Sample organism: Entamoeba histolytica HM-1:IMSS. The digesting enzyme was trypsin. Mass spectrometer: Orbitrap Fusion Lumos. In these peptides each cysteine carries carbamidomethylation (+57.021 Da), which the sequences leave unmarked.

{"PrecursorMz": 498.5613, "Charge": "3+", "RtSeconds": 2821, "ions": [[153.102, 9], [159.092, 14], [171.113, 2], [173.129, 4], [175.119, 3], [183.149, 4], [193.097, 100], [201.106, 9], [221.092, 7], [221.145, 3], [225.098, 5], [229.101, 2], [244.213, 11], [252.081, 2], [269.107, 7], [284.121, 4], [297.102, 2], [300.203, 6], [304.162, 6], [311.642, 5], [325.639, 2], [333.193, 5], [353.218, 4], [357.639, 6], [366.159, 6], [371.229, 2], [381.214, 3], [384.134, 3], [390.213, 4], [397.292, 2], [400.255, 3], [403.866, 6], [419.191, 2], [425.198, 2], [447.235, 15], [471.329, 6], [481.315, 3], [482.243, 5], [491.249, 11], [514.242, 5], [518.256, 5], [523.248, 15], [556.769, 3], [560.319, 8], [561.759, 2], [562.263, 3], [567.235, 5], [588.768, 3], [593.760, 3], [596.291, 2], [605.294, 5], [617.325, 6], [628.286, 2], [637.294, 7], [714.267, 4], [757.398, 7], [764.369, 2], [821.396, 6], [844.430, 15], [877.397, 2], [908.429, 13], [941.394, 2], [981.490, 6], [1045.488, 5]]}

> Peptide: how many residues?
14 amino acid residues.

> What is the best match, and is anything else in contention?
#1 GYPMHSGGM[Oxidation]LGGWK - 0.99

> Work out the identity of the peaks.
193.097,a2
523.248,y10(2+)
844.430,y9-CH4SO
447.235,y4
159.092,Imm-W
908.429,y9
491.249,y10-CH4SO(2+)
201.106,internal-PM-CO
560.319,y5
221.092,b2
637.294,y12(2+)
757.398,y8-CH4SO
269.107,internal-MH
981.490,y10-CH4SO
366.159,internal-PMH
821.396,y8
225.098,internal-HS
605.294,y12-CH4SO(2+)
514.242,y10-H2O(2+)
1045.488,y10
333.193,y2
567.235,internal-PMHSGG
390.213,y3
588.768,y11(2+)
556.769,y11-CH4SO(2+)
425.198,y12(3+)
229.101,internal-PM
171.113,internal-LG
628.286,y12-H2O(2+)
764.369,y7